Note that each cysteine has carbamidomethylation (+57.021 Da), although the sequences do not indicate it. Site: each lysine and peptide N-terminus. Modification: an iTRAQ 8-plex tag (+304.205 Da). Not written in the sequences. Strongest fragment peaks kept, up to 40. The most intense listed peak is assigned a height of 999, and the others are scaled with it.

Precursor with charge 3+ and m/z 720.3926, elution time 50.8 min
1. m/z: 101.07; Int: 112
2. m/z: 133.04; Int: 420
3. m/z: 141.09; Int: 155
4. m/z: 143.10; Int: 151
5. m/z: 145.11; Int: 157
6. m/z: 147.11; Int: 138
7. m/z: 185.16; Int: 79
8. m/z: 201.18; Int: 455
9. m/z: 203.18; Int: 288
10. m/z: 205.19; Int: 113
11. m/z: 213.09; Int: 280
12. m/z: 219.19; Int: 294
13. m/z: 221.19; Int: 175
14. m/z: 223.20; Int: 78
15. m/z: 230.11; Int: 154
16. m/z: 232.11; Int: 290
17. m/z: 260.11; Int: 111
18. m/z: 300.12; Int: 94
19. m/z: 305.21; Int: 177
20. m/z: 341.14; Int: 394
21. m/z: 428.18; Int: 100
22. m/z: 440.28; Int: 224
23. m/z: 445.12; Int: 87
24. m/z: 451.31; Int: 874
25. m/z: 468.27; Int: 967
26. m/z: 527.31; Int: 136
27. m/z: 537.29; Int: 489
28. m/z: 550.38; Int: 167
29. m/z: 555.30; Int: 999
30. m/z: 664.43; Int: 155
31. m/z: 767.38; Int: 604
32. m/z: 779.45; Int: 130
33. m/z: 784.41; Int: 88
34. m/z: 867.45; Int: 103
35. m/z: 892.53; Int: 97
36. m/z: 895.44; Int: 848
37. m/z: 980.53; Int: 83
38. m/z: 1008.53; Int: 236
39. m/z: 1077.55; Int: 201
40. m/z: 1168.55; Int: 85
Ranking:
1. YSPDQLCVLDNVK, 99%
Chemical formula: C81[13C]14H155N23[15N]2O29S; Bonds covered: 11 of 12; Measured neutral mass: 2158.156 Da
Labelled peaks:
1. m/z: 101.07; Int: 112 imm Q
2. m/z: 133.04; Int: 420 imm C(cam)
3. m/z: 141.09; Int: 155 none
4. m/z: 143.10; Int: 151 none
5. m/z: 145.11; Int: 157 none
6. m/z: 147.11; Int: 138 none
7. m/z: 185.16; Int: 79 none
8. m/z: 201.18; Int: 455 none
9. m/z: 203.18; Int: 288 none
10. m/z: 205.19; Int: 113 none
11. m/z: 213.09; Int: 280 internal-PD
12. m/z: 219.19; Int: 294 none
13. m/z: 221.19; Int: 175 none
14. m/z: 223.20; Int: 78 none
15. m/z: 230.11; Int: 154 none
16. m/z: 232.11; Int: 290 internal-CV-CO
17. m/z: 260.11; Int: 111 internal-CV
18. m/z: 300.12; Int: 94 internal-SPD
19. m/z: 305.21; Int: 177 cleaved tag
20. m/z: 341.14; Int: 394 internal-PDQ
21. m/z: 428.18; Int: 100 internal-SPDQ
22. m/z: 440.28; Int: 224 a1
23. m/z: 445.12; Int: 87 none
24. m/z: 451.31; Int: 874 y1
25. m/z: 468.27; Int: 967 b1
26. m/z: 527.31; Int: 136 a2
27. m/z: 537.29; Int: 489 b2-H2O
28. m/z: 550.38; Int: 167 y2
29. m/z: 555.30; Int: 999 b2
30. m/z: 664.43; Int: 155 y3
31. m/z: 767.38; Int: 604 b4
32. m/z: 779.45; Int: 130 y4
33. m/z: 784.41; Int: 88 none
34. m/z: 867.45; Int: 103 a5
35. m/z: 892.53; Int: 97 y5
36. m/z: 895.44; Int: 848 b5
37. m/z: 980.53; Int: 83 a6
38. m/z: 1008.53; Int: 236 b6
39. m/z: 1077.55; Int: 201 none
40. m/z: 1168.55; Int: 85 b7

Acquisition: Sampled organism(s): Rattus rattus. Conditions of this sample: material: INS-1E insulinoma cells; strain: INS-1E. Digestion: trypsin. Setup: LTQ Orbitrap Velos, HCD.